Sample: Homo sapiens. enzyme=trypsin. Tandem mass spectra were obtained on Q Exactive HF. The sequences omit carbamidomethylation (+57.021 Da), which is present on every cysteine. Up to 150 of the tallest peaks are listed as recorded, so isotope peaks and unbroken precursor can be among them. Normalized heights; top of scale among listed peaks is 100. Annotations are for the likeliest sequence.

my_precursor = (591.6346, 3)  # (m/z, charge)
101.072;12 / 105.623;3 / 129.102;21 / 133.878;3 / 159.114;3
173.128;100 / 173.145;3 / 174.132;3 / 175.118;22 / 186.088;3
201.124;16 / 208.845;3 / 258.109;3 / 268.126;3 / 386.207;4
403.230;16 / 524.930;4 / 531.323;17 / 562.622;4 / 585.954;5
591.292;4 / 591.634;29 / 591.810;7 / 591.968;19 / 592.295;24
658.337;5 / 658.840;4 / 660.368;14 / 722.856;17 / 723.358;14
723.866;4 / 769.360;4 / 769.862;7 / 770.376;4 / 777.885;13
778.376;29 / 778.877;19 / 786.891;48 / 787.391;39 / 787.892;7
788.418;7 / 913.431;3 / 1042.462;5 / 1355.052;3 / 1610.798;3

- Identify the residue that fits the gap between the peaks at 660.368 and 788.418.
  The observed gap, 128.050, agrees with the residue mass of glutamine (Q), 128.059.

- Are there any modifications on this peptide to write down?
  No, there is none to report.

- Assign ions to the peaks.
  173.128: a2 | 786.891: y12 2+ | 787.391: y12 2+ isotope | 778.376: y12-NH3 2+ | 591.634: precursor 3+ | 175.118: y1 | 591.968: precursor 3+ isotope | 778.877: y12-NH3 2+ isotope | 531.323: y4 | 722.856: y11 2+ | 403.230: y3 | 201.124: b2 | 723.358: y11 2+ isotope | 660.368: y5 | 777.885: y12-H2O 2+ | 101.072: imm. Q | 787.892: y12 2+ 2nd isotope | 788.418: y6 | 658.337: y10 2+ | 585.954: precursor-NH3 3+ | 386.207: y3-NH3 | 524.930: y12 3+ | 723.866: y11 2+ 2nd isotope | 658.840: y10 2+ isotope | 562.622: y13 3+ | 174.132: a2 isotope | 258.109: QE internal

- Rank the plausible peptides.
  SLQERNQEQEKVER
ID confidence: secure, 99%
Lower-ranked matches: none